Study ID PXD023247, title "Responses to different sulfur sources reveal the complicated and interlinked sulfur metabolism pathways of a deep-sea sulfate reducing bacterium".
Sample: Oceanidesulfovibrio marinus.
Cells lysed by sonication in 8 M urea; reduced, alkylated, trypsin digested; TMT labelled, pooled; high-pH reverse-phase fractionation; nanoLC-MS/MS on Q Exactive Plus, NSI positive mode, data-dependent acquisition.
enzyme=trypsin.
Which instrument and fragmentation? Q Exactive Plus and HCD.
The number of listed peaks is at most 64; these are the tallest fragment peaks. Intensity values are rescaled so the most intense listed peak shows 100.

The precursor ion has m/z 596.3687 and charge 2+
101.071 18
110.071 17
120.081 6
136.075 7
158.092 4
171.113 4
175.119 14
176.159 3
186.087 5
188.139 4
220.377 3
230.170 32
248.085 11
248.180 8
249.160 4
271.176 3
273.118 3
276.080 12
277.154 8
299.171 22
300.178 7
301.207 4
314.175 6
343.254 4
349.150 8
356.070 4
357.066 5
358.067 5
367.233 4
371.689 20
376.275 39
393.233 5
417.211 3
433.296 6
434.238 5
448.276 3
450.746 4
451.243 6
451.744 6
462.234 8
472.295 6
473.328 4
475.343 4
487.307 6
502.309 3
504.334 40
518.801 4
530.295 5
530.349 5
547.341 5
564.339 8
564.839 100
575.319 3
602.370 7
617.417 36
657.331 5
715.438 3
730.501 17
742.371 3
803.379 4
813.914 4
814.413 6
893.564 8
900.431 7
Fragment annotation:
m/z 376.275: y1+ +K[+229.1629]
m/z 504.334: y2+ +Q
m/z 617.417: y3+ +I
m/z 730.501: y4+ +L
m/z 893.564: y5+ +Y
m/z 171.113: b2+ +LG
m/z 299.171: b3+ +Q
m/z 462.234: b4+ +Y
m/z 575.319: b5+ +L
m/z 487.307: y2-NH3+
m/z 271.176: a3+
m/z 434.238: a4+
m/z 349.150: int. GQY
m/z 101.071: Imm-Q
m/z 136.075: Imm-Y
m/z 230.170: whole tag
Sequences that fit:
- LGQYLIQK[+229.1629], 99%
Modifications: a TMT 6/10/11-plex tag on K8; Share of listed intensity explained: 41%; Bonds covered: 6 of 7; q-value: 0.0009; Source protein: General secretion pathway protein GspE (DQK91_08705, A0A6P1ZHJ6); Protein positions: 62-69; Observed mass: 1190.723 Da